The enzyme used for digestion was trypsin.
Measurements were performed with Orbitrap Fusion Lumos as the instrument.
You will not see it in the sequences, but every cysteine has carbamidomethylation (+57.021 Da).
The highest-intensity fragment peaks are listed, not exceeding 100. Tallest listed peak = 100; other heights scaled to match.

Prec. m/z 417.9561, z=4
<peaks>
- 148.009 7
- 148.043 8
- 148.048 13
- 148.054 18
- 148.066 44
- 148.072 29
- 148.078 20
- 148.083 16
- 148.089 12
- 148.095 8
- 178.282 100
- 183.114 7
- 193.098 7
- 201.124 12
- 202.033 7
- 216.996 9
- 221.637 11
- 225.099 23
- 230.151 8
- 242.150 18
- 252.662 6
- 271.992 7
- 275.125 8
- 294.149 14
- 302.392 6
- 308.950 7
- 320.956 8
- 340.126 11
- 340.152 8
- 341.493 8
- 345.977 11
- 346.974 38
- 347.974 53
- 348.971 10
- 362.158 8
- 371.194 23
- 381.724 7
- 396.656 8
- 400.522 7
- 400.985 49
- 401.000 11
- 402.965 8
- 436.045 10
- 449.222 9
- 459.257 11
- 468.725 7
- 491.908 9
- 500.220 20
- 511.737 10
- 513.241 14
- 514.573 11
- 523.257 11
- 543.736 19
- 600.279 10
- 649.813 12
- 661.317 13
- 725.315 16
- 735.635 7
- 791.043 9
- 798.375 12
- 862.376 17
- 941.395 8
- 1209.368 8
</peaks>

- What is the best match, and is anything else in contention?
  LQEVLSHHSDTQM(+15.99)K [0.99]

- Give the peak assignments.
  294.149	y2
523.257	y4
725.315	y6
862.376	y7
500.220	y8++
543.736	y9++
600.279	y10++
400.522	y10+++
649.813	y11++
242.150	b2
371.194	b3
230.151	y2-CH4SO
459.257	y4-CH4SO
661.317	y6-CH4SO
798.375	y7-CH4SO
511.737	y9-CH4SO++

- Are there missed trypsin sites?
  Missed sites: 0.